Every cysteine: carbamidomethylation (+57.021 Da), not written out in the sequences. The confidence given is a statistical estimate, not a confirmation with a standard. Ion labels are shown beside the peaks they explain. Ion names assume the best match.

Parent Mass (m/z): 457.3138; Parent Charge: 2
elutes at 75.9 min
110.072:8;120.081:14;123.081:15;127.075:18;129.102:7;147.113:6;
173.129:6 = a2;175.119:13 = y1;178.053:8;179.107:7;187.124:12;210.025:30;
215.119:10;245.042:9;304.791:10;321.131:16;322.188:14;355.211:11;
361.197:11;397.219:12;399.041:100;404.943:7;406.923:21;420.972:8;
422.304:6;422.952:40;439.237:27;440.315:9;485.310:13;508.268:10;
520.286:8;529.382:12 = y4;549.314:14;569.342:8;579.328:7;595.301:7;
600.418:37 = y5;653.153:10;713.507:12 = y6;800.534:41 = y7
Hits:
#1 LSLALKLR, secure, 99%
Monoisotopic mass: 912.6120 Da
Mass error: +1.1 ppm
Share of listed intensity explained: 19%
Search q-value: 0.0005
Species: Chlamydomonas reinhardtii

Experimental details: The sample was prepared from Chlamydomonas reinhardtii. Lipid droplets were isolated from nitrogen-starved Chlamydomonas reinhardtii wild type and two abhd1 insertional knockout mutants. Label-free proteomics compares the LD protein composition between the mutants and wild type, with three replicates each. Recorded for this sample: material: isolated lipid droplets; treatment: nitrogen starvation; genotype: abhd1-2 knockout. Protease: trypsin. Tandem mass spectra were obtained on Q Exactive HF.